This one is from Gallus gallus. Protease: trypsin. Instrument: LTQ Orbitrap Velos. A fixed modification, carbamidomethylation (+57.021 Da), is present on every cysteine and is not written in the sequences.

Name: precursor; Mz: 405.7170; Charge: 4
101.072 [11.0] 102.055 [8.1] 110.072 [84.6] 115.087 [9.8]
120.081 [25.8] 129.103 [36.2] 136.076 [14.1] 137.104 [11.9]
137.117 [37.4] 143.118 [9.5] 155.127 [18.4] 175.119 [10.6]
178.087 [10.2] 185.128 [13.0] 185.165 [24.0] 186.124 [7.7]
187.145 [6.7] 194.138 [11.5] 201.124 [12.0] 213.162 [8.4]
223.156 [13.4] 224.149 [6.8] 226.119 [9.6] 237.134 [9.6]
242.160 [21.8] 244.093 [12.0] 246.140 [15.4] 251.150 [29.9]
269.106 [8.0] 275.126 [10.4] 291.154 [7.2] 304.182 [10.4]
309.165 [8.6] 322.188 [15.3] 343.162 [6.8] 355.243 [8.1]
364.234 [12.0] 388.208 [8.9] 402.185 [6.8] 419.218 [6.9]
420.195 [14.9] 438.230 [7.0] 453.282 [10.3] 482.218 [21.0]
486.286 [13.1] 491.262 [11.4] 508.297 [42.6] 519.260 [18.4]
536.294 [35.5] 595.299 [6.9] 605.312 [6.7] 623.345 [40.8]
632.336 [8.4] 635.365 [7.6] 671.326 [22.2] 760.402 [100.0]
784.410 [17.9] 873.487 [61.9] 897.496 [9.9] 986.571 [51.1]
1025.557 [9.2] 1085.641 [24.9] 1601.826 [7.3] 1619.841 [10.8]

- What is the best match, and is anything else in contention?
  HLAPDHLLQICHR(+10)
How sure: 0.99

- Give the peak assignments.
  imm. Q 101.07, imm. H 110.07, y1 185.13, a2 223.16, b2 251.15, b3 322.19, int. HLL 364.23, y3 482.22, y4 595.30, b6 671.33, b7 784.41, b8 897.50, b9 1025.56, p 1619.84

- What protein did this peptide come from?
  PH-interacting protein (PHIP, F1NXP9), residues 71 to 83.

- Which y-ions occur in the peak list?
  y1, y3 and y4.

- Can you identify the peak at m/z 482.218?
  The ion at m/z 482.218 is y3, corresponding to the last 3 residues (CHR), charge 1+.

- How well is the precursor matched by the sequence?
  Compared with the calculated m/z (405.7170), the error amounts to -0.1 ppm.